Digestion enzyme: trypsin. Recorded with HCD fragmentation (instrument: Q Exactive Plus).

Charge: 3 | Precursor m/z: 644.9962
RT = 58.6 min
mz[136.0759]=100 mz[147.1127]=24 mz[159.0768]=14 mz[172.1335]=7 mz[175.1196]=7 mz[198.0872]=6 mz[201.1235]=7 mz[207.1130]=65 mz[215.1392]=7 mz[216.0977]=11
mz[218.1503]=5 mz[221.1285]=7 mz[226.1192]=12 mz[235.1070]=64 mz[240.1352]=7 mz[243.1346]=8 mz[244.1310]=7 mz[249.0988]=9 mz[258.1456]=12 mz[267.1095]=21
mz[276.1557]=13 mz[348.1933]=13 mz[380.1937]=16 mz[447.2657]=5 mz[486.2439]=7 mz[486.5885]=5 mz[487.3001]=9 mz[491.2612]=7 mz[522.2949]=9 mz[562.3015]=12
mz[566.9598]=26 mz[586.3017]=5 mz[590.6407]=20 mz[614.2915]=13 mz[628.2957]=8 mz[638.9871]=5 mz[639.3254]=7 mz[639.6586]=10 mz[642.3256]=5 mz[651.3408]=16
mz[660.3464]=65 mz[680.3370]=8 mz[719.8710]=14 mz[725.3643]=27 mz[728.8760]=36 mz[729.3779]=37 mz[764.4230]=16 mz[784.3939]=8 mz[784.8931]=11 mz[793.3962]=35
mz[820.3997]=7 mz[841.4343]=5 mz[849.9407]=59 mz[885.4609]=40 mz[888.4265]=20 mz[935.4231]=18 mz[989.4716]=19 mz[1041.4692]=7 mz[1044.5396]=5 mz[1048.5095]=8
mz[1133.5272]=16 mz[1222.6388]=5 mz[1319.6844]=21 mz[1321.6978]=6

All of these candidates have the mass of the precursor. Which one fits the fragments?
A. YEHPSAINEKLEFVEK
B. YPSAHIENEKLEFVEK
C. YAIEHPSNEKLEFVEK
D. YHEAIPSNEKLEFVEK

C
Number of matched b and y ions: 7 for A, 7 for B, 16 for C and 11 for D.

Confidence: secure, 99%
Ions assigned: 136.0759 Imm-Y, 147.1127 y1, 207.1130 a2, 215.1392 internal-IE-28, 235.1070 b2, 243.1346 internal-IE, 249.0988 internal-EH-18, 258.1456 y2-18, 267.1095 internal-EH, 276.1557 y2, 348.1933 b3, 380.1937 internal-IEH, 522.2949 y4, 566.9598 y14^3, 586.3017 a5, 590.6407 y15^3, 614.2915 b5, 638.9871 precursor-18^3, 639.3254 precursor-17^3, 639.6586 precursor-17^3 M+1, 651.3408 y5, 660.3464 y11^2, 719.8710 y12-18^2, 728.8760 y12^2, 729.3779 y12^2 M+1, 764.4230 y6, 784.3939 y13-18^2, 784.8931 y13-17^2, 793.3962 y13^2, 820.3997 b14-18^2, 841.4343 y14-17^2, 849.9407 y14^2, 885.4609 y15^2, 1041.4692 b9, 1222.6388 y10, 1319.6844 y11